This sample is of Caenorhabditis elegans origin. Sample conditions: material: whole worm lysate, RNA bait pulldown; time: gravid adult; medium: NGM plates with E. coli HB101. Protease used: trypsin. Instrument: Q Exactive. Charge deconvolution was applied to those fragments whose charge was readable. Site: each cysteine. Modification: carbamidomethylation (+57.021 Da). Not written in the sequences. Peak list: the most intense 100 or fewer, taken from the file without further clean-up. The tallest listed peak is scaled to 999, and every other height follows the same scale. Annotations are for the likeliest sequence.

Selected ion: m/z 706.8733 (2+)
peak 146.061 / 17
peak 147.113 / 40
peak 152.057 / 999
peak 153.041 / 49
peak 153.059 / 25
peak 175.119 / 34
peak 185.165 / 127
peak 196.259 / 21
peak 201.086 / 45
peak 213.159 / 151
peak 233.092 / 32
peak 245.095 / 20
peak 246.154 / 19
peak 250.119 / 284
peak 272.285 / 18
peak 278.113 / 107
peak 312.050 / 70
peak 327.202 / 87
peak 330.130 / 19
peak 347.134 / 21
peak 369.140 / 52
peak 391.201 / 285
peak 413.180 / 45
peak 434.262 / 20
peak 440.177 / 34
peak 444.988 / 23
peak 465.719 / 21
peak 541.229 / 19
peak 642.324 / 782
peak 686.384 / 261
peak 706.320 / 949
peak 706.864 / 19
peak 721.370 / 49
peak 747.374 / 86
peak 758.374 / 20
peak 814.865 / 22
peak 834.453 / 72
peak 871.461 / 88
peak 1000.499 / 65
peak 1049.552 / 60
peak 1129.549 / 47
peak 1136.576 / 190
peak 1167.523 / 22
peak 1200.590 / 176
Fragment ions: {"686.38": "y6+", "1200.59": "y11+", "213.16": "b2+", "185.17": "a2+", "871.46": "y8+", "1000.50": "y9+", "1129.55": "y10+", "175.12": "y1+", "246.15": "y2+", "330.13": "int. AEE"}
Sequence: LVAEEGQPELTAR
Posterior probability: 0.99
Next best: none
Theoretical neutral mass: 1411.7307 Da
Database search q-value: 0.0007
From protein: ABC1 atypical kinase-like domain-containing protein (CELE_Y32H12A.7, Q9N534)
Location: 342-354
Species: Caenorhabditis elegans
Measured neutral mass: 1411.732 Da
Residues whose order the peaks leave open: L1-V2, G6-Q7, P8-T11